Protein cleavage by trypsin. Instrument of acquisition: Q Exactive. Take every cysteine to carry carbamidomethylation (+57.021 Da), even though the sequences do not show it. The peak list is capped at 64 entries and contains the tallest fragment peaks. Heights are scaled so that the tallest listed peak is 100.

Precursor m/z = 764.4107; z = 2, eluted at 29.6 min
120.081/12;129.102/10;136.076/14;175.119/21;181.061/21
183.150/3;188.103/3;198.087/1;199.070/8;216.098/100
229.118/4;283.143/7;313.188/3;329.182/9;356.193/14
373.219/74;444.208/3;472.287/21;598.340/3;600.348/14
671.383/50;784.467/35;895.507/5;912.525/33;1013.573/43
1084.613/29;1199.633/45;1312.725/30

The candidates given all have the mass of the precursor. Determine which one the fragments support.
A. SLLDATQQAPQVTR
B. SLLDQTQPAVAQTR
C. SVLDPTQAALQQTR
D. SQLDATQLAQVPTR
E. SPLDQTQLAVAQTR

The answer is D, SQLDATQLAQVPTR.

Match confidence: high, 99%
Peak labels: 175.119 y1 +R; 373.219 y3 +PT; 472.287 y4 +V; 600.348 y5 +Q; 671.383 y6 +A; 784.467 y7 +L; 912.525 y8 +Q; 1013.573 y9 +T; 1084.613 y10 +A; 1199.633 y11 +D; 1312.725 y12 +L; 216.098 b2 +SQ; 329.182 b3 +L; 444.208 b4 +D; 356.193 y3-NH3; 895.507 y8-NH3; 198.087 b2-H2O; 199.070 b2-NH3; 188.103 a2; 229.118 internal-LD; 313.188 internal-QLA